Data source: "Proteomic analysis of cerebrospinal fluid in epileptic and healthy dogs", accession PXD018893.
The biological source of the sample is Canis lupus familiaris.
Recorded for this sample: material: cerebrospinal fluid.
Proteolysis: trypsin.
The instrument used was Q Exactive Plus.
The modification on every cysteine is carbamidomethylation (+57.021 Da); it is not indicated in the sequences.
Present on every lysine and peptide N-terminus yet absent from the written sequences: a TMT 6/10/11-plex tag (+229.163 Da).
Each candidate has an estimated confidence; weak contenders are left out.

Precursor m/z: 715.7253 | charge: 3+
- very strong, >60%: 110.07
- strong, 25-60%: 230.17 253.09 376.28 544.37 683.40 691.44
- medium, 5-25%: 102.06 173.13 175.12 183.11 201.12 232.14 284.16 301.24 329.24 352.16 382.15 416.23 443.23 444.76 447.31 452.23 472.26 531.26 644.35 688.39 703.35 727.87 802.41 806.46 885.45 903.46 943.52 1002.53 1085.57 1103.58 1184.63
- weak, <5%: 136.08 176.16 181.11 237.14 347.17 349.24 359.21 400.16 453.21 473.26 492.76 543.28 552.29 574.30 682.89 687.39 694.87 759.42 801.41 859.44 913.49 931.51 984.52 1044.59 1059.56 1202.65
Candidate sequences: {"ENTEVTVTVHDFPAK": "99%"}
Formula: C90[13C]8H155N21[15N]2O30
Error: +1.0 ppm
Share of listed intensity explained: 70%
Bond coverage: 14 of 14
Protein's organism: Canis lupus
Residues the ladder does not order: none
Fragment annotation: 102.06 = imm(E), 110.07 = imm(H), 173.13 = internal VT-CO, 183.11 = internal VT-H2O, 201.12 = internal VT, 230.17 = cleaved tag, 237.14 = internal VH, 253.09 = internal HD, 352.16 = internal VHD, 359.21 = b1+, 376.28 = y1+, 400.16 = internal HDF, 447.31 = y2+, 453.21 = internal TVHD, 472.26 = y6++, 473.26 = b2+, 544.37 = y3+, 574.30 = b3+, 691.44 = y4+, 703.35 = b4+, 727.87 = b11++, 801.41 = b12++, 802.41 = b5+, 806.46 = y5+, 885.45 = b14++, 903.46 = b6+, 943.52 = y6+, 984.52 = b7-H2O+, 1002.53 = b7+, 1085.57 = b8-H2O+, 1103.58 = b8+, 1184.63 = b9-H2O+, 1202.65 = b9+
Probably co-isolated: VPFDAATLHTSTAM[Oxidation]AAQHGMDDDGR, 4+, precursor 715.83. Ions: 175.12 = y1+, 232.14 = y2+, 347.17 = y3+, 688.39 = b4+, 931.51 = b7+, 1044.59 = b8+